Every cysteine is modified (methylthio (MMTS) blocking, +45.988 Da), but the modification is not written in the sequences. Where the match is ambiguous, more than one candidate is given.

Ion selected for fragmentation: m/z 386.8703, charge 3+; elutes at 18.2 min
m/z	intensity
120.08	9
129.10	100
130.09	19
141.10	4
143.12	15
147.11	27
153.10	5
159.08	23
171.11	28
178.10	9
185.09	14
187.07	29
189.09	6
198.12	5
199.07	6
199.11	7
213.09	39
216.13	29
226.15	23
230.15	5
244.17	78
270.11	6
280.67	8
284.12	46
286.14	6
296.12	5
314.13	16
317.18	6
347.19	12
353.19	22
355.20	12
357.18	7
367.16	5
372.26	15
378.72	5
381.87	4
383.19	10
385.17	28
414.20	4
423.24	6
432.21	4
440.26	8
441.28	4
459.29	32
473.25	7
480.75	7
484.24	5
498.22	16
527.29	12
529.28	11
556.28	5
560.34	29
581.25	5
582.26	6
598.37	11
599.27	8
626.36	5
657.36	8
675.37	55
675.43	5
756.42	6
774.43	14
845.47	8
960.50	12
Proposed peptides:
1) TPDAVDTSKPK - 0.99
Theoretical neutral mass: 1157.5928 Da
Precursor mass error: -3.2 ppm
Explained intensity: 85%
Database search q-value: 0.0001
Observed mass: 1157.589 Da
Peak annotations: 129.10 y1-H2O+, 130.09 y1-NH3+, 147.11 y1+, 159.08 internal DA-CO, 171.11 a2+, 185.09 internal PD-CO, 187.07 internal DA, 189.09 internal TS, 198.12 internal SK-H2O, 199.11 b2+, 213.09 internal PD, 216.13 internal SK, 226.15 y2-H2O+, 230.15 y4++, 244.17 y2+, 280.67 y5++, 284.12 internal PDA, 286.14 a3+, 296.12 b3-H2O+, 314.13 b3+, 317.18 internal TSK, 353.19 y10+++, 357.18 a4+, 367.16 b4-H2O+, 372.26 y3+, 378.72 y7-H2O++, 383.19 internal PDAV, 385.17 b4+, 423.24 y8++, 432.21 internal DTSK, 441.28 y4-H2O+, 459.29 y4+, 480.75 y9++, 484.24 b5+, 498.22 internal PDAVD, 529.28 y10++, 560.34 y5+, 581.25 b6-H2O+, 599.27 b6+, 657.36 y6-H2O+, 675.37 y6+, 756.42 y7-H2O+, 774.43 y7+, 845.47 y8+, 960.50 y9+

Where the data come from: The sample under study is from Marchantia polymorpha. Cleaved with trypsin. Data were collected with HCD fragmentation on Orbitrap Exploris 480.